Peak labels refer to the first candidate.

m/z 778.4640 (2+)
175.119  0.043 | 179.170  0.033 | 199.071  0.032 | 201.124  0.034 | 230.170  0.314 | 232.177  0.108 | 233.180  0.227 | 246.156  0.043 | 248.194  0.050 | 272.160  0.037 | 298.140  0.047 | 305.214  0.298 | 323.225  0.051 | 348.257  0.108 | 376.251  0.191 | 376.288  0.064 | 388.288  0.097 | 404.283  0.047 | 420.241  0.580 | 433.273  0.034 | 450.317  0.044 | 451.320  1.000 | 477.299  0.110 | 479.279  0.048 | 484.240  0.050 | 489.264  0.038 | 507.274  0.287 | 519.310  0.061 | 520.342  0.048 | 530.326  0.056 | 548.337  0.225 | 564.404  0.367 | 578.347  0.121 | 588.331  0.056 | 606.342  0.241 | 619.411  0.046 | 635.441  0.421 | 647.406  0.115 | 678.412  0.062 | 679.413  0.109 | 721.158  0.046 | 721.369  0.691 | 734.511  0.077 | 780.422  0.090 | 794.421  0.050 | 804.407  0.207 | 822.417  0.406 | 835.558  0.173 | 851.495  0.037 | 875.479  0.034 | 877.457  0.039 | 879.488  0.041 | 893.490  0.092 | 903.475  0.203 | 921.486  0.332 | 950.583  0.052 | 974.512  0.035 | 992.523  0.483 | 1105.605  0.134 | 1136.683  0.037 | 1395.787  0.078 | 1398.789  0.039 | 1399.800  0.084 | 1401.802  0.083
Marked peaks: 201.124 -> int. TV; 272.160 -> int. TVA; 305.214 -> whole tag; 420.241 -> b1; 451.320 -> y1; 479.279 -> a2; 489.264 -> b2-H2O; 507.274 -> b2; 564.404 -> y2; 578.347 -> a3; 588.331 -> b3-H2O; 606.342 -> b3; 635.441 -> y3; 721.369 -> b4; 734.511 -> y4; 794.421 -> a5; 804.407 -> b5-H2O; 822.417 -> b5; 835.558 -> y5; 893.490 -> a6; 903.475 -> b6-H2O; 921.486 -> b6; 950.583 -> y6; 974.512 -> b7-H2O; 992.523 -> b7; 1105.605 -> b8; 1136.683 -> y8
Top candidate: [+304.2071]-DSVDTVAIK[+304.2071]
Confidence: 0.99
Other candidates: -
Modified residues: a TMTpro tag on the N-terminus and a TMTpro tag on K9
Chemical formula: C56[13C]14H120N12[15N]4O22
Theoretical neutral mass: 1554.9114 Da
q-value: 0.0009
Protein: Transmembrane inner ear (Tmie, A0ABK0KZC1)
Species: Rattus norvegicus
Stretches of unproven order: none

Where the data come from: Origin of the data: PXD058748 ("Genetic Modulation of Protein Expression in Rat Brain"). The biological source of the sample is Rattus norvegicus. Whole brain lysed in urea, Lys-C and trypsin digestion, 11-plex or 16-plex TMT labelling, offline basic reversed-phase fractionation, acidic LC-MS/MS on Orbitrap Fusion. The peptides come from proteins digested with trypsin. Fragmentation was carried out by HCD, with Orbitrap Fusion as the instrument.